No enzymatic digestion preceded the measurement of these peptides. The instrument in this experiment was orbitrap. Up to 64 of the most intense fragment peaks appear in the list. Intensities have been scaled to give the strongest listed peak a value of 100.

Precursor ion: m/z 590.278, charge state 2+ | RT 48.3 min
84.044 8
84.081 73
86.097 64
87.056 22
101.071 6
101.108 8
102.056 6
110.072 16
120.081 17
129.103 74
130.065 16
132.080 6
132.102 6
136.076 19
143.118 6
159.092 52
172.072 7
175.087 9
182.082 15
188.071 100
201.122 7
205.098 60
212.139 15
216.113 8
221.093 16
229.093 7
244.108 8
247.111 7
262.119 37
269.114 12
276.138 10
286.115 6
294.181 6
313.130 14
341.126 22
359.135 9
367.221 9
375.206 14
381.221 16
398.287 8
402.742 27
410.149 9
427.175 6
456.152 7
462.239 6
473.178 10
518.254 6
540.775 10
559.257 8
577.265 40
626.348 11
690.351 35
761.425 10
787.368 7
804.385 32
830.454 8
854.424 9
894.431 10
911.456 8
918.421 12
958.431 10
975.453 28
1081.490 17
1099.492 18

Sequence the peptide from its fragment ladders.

Precursor m/z 590.278, charge 2+, neutral mass 1178.541 Da.

b series, read from the N-terminus, starting from a proton (1.007):
b2 276.138: +275.131 = a gap consistent with F + Q, or K + M(+15.99)
b3 375.206: +99.068 = V
b4 462.239: +87.033 = S
b5 577.265: +115.026 = D
b6 690.351: +113.086 = L/I
b7 804.385: +114.034 = N
b9 975.453: +171.068 = a gap consistent with G + N
Delta (MH+ - H2O - last b): 186.09 = W

Together the steps give (275.131 Da)VSDLN(171.068 Da)W, with each open stretch written as its mass. Read L as L or I.

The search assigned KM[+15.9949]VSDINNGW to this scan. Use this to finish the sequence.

KM[+15.9949] weighs 275.130, for the gap of 275.131.
NG weighs 171.064, for the gap of 171.068.
Calculated mass 1178.539 Da; observed 1178.541 Da.

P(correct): 0.99
Assignments:
y1+	205.098
y2+	262.119
b2+	276.138
b3+	375.206
b4+	462.239
b5+	577.265
b6+	690.351
b7+	804.385
b9+	975.453
y2-H2O+	244.108
y3-NH3+	359.135
y4-NH3+	473.178
b2-CH4SO+	212.139
b5-H2O+	559.257
b6-CH4SO+	626.348
b7-NH3+	787.368
b9-CH4SO+	911.456
b9-NH3+	958.431
a1+	101.108
int NNG	286.115
immonium K-NH3	84.081
immonium L/I	86.097
immonium N	87.056
immonium W	159.092